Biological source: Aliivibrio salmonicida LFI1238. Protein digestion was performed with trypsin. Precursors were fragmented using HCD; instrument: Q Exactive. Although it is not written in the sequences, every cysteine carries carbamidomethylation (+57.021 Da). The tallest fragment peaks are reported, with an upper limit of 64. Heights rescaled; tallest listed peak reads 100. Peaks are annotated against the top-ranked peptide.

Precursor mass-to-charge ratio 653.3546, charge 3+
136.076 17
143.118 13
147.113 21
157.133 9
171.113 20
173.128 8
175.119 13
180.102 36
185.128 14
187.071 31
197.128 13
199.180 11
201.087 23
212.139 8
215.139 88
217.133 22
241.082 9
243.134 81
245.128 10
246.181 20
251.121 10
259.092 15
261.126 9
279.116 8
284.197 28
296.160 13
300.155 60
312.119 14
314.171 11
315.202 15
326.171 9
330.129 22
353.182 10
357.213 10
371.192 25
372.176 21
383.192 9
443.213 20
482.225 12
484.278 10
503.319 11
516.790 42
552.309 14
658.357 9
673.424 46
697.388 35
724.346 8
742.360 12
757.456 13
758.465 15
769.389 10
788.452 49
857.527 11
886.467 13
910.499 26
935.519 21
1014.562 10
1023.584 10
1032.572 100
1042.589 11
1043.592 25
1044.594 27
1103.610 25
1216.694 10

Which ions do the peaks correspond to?
147.11 -> y1 +K, 246.18 -> y2 +V, 503.32 -> y4 +KE, 673.42 -> y6 +GL, 788.45 -> y7 +N(deam), 935.52 -> y8 +F, 1032.57 -> y9 +P, 516.79 -> y9^2, 1103.61 -> y10 +A, 552.31 -> y10^2, 1216.69 -> y11 +L, 243.13 -> b2 +IE, 372.18 -> b3 +E, 443.21 -> b4 +A, 742.36 -> b7 +LGE, 357.21 -> y3-H2O, 1014.56 -> y9-H2O, 724.35 -> b7-H2O, 215.14 -> a2, 143.12 -> internal LG-CO, 157.13 -> internal AL-CO, 171.11 -> internal LG, 185.13 -> internal AL, 187.07 -> internal GE, 201.09 -> internal EA, 217.13 -> internal PF-CO, 241.08 -> internal EE-H2O, 245.13 -> internal PF, 259.09 -> internal EE, 296.16 -> internal EAL-H2O, 300.16 -> internal LGE, 312.12 -> internal EEA-H2O, 314.17 -> internal EAL, 330.13 -> internal EEA, 371.19 -> internal EALG, 658.36 -> internal PFN(deam)GLK

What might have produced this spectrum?
IEEALGELAPFN(deam)GLKEVK
Confidence: 99%

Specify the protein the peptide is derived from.
Enolase (eno, B6EKL8), residues 413 to 430.

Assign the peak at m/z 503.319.
The signal at m/z 503.319 corresponds to y4, namely the last 4 residues (KEVK), charge 1+.

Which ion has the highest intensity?
The ion y9 accounts for m/z 1032.572: the last 9 residues (PFNGLKEVK), charge 1+.

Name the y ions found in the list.
y1, y2, y4, y6, y7, y8, y9, y10 and y11.